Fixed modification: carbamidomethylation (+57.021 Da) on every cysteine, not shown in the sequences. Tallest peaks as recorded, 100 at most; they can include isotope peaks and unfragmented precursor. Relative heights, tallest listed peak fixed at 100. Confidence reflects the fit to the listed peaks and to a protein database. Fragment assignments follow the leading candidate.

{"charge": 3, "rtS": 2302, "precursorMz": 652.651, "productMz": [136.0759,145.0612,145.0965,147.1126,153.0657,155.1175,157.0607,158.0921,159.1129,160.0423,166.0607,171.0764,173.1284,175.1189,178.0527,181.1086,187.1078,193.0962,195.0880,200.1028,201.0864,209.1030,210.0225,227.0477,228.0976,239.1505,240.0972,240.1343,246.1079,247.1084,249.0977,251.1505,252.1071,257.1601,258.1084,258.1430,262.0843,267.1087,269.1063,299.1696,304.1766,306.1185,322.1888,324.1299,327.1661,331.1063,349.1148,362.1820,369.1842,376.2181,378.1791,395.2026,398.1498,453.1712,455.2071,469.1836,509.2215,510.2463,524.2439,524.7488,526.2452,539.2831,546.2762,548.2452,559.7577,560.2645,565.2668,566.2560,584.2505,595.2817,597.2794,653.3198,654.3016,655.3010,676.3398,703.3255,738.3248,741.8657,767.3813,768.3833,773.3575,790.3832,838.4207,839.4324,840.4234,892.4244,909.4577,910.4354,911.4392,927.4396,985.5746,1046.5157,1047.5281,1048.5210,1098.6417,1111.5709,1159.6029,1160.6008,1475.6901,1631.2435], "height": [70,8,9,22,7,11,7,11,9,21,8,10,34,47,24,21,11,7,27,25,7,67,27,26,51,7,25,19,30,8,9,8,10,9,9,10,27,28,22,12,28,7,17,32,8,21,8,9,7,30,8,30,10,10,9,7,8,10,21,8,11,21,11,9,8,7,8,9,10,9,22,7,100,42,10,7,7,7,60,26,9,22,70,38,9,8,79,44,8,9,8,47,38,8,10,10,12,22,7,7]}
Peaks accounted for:
175.1189 → y1
395.2026 → y3
526.2452 → y4
597.2794 → y5
654.3016 → y6
767.3813 → y7
838.4207 → y8
909.4577 → y9
1046.5157 → y10
1159.6029 → y11
741.8657 → y14++
145.0612 → b2
246.1079 → b3
524.2439 → b10++
559.7577 → b11++
595.2817 → b12++
158.0921 → y1-NH3
378.1791 → y3-NH3
509.2215 → y4-NH3
228.0976 → b3-H2O
327.1661 → b4-H2O
181.1086 → int. HA-CO
195.0880 → int. GH
209.1030 → int. HA
240.1343 → int. GTV-H2O
249.0977 → int. HE-H2O
251.1505 → int. LH
258.1430 → int. GTV
267.1087 → int. HE
306.1185 → int. EGH-H2O
322.1888 → int. LHA
324.1299 → int. EGH
453.1712 → int. EGHE
136.0759 → imm. Y
247.1084 → b3 isotope
524.7488 → b10++ isotope
560.2645 → b11++ isotope
655.3010 → y6 isotope
768.3833 → y7 isotope
1047.5281 → y10 isotope
Plausible peptides:
  SGTVEGHELHAALGAMGYR (99%)
Modifications: none | Chemical formula: C83H130N26O27S | Calculated mass: 1954.9319 Da | Explained intensity: 57% | Bond coverage: 13 of 18 | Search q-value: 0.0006 | Measured neutral mass: 1954.931 Da

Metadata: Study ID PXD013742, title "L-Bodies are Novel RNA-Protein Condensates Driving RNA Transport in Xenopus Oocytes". Sample origin: Xenopus laevis. Experimental condition: material: oocyte lysate, cross-linked, size-exclusion void-volume fractions; time: stage II oocyte. Proteins were subjected to digestion with trypsin. Run on Q Exactive.